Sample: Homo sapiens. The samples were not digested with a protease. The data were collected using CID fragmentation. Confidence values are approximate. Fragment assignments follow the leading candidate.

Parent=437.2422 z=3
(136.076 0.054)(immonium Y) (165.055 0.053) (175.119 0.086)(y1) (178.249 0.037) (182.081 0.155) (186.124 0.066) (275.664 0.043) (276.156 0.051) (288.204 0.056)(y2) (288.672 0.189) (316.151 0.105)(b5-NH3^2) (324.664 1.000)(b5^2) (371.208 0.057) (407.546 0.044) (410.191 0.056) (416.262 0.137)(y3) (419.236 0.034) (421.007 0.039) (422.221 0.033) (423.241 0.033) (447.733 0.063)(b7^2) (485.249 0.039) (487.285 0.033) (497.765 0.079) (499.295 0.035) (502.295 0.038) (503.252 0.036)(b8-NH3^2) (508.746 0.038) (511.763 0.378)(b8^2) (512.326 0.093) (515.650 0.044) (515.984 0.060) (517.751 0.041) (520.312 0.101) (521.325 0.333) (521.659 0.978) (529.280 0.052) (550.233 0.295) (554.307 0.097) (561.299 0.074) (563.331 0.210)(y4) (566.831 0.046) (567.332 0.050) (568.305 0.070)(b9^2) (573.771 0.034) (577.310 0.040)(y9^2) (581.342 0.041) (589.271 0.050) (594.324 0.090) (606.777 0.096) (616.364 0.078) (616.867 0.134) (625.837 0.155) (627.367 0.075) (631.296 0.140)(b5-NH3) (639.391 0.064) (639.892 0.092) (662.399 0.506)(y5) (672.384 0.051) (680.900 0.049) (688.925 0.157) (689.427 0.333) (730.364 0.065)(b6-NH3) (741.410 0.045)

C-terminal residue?
The residue is arginine (R).

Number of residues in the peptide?
10 residues in total.

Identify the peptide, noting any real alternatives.
RRYGDVFQIR
P(correct): 0.99

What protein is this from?
Cytochrome P450 1B1 (CYP1B1, Q16678), residues 79 to 88.

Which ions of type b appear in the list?
b5, b7, b8 and b9.